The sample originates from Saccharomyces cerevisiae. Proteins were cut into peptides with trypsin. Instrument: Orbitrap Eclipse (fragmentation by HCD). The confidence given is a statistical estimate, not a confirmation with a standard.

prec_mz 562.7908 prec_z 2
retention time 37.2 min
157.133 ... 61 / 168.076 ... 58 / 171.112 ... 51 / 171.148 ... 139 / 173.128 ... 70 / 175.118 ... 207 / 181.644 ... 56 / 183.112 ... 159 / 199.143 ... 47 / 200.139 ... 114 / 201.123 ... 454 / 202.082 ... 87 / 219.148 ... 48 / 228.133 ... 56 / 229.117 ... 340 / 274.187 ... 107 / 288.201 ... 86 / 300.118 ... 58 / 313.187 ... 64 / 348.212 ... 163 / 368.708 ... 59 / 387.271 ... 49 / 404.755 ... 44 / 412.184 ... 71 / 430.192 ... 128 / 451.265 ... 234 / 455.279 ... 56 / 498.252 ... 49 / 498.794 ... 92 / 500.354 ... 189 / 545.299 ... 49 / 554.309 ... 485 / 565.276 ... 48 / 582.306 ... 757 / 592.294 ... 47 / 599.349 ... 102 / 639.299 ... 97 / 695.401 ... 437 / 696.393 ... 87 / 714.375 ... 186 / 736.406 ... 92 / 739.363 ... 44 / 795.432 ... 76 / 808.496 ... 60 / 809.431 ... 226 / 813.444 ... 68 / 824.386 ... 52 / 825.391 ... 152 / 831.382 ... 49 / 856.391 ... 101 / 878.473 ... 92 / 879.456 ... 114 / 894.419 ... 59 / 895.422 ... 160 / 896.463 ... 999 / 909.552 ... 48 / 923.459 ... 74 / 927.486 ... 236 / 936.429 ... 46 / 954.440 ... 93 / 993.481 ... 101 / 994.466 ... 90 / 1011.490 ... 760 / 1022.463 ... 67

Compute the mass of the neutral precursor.
First m/z − 1.00728, then × 2: 1123.567 Da.

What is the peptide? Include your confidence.
IDSNIMYIR 0.99

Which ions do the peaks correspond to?
896.463,y7
1011.490,y8
582.306,y4
201.123,a2
229.117,b2
451.265,y3
809.431,y6
175.118,y1
430.192,b4
200.139,internal NI-CO
993.481,y8-H2O
994.466,y8-NH3
202.082,internal SN
288.201,y2
412.184,b4-H2O
228.133,internal NI
565.276,y4-NH3

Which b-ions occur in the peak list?
b2 and b4.

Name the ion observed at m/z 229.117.
For m/z 229.117, the assignment is b2: the first 2 residues (ID), charge 1+.